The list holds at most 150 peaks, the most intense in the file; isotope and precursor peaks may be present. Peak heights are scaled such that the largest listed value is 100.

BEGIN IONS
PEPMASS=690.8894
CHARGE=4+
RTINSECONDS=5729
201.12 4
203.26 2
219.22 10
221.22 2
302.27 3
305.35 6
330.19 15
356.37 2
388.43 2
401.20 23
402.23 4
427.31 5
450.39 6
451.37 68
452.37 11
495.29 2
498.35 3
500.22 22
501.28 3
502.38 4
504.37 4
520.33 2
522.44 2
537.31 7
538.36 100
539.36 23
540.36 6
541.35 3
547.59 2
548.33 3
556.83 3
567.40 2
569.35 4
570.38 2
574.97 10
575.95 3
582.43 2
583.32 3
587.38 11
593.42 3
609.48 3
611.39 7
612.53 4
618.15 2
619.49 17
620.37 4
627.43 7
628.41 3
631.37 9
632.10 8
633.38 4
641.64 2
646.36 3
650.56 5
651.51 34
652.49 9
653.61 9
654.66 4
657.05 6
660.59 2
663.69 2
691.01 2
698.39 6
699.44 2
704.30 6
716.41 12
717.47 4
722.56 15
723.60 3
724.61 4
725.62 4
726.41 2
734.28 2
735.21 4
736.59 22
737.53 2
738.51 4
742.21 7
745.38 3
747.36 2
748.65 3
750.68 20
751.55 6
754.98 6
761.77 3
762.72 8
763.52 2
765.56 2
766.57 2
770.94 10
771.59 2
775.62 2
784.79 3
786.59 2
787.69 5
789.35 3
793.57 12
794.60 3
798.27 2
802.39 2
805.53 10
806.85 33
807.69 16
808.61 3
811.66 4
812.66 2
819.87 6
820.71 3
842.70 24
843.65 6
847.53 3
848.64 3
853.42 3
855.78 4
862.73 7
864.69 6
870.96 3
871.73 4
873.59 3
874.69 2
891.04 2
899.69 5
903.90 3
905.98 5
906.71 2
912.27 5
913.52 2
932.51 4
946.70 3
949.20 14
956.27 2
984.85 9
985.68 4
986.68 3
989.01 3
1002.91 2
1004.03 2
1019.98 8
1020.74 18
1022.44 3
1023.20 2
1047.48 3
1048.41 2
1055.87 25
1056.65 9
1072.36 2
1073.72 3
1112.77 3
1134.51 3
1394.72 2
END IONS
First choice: (+42.01)-TDAAVSFAK(+304.21)DFLAGGVAAAISK(+304.21) (0.99)
Modified residues: acetylation on the N-terminus, an iTRAQ 8-plex tag on K9 and an iTRAQ 8-plex tag on K22; Precursor mass error: -1.2 ppm; Intensity explained: 56%; Bonds covered: 16 of 21; Residues whose order the peaks leave open: T1-A3, F7-A8, D10-F11, G15-V16
Assignments:
451.37 → y1
538.36 → y2
651.51 → y3
722.56 → y4
793.57 → y5
864.69 → y6
1020.74 → y8
574.97 → y10++
631.37 → y11++
762.72 → y13++
330.19 → b3
401.20 → b4
500.22 → b5
587.38 → b6
805.53 → b8
619.49 → b9++
750.68 → b11++
806.85 → b12++
842.70 → b13++
949.20 → b16++
984.85 → b17++
1055.87 → b19++
569.35 → b6-H2O
716.41 → b7-H2O
402.23 → b4 13C
452.37 → y1 13C
501.28 → b5 13C
539.36 → y2 13C
652.49 → y3 13C
717.47 → b7-H2O 13C
723.60 → y4 13C
794.60 → y5 13C

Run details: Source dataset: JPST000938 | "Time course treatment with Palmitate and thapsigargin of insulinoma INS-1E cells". Origin (species): Rattus rattus. The sample: material: INS-1E insulinoma cells; strain: INS-1E. Digestion was done with trypsin. Mass spectrometer LTQ Orbitrap Velos, fragmentation CID. Expect fragment mass errors of up to 0.5 m/z.